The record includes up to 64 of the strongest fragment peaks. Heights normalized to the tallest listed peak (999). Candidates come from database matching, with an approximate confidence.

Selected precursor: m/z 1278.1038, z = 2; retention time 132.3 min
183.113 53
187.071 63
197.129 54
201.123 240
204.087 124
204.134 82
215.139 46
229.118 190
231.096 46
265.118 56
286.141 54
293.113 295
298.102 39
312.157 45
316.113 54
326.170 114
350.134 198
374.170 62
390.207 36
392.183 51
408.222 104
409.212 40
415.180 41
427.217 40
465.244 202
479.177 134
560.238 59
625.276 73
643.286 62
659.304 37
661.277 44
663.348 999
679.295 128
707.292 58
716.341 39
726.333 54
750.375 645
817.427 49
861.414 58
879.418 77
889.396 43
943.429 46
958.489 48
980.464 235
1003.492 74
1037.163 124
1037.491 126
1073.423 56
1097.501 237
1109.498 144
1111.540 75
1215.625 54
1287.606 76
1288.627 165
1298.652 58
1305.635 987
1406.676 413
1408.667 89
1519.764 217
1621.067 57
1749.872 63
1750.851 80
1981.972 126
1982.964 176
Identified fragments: 187.071 int(EG); 197.129 int(PV); 201.123 a2; 204.134 y2; 215.139 int(LT); 229.118 b2; 231.096 int(TE); 265.118 int(YE-CO); 286.141 int(GEV); 293.113 int(YE); 298.102 int(EGE-H2O); 316.113 int(EGE); 326.170 int(PVE); 350.134 int(YEG); 374.170 b3-H2O; 392.183 b3; 408.222 y4; 415.180 int(EGEV); 427.217 int(TPVE); 465.244 y5; 479.177 int(YEGE); 560.238 b5-H2O; 663.348 y7; 679.295 a6; 707.292 b6; 750.375 y8; 861.414 y9-H2O; 879.418 y9; 889.396 b8-H2O; 980.464 y10; 1109.498 y11; 1287.606 y13-H2O; 1288.627 y13-NH3; 1305.635 y13; 1406.676 y14; 1519.764 y15; 1749.872 y17
Candidate sequences:
- EVYEGEVTELTPVETESPTGGFGK (0.99)
Mods: none
Mass error: -1.3 ppm
Intensity explained: 76%
From protein: RuvB-like helicase (G4VIM8)
Order not fixed by the main ion series: E1-V2, E4-E6, T8-E9, P12-V13, P18-T19, G21-F22, G23-K24

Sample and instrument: Sample from Schistosoma mansoni. Sample conditions: material: male head; time: adult, 45 days after mouse infection; sex: male. Proteolysis: trypsin.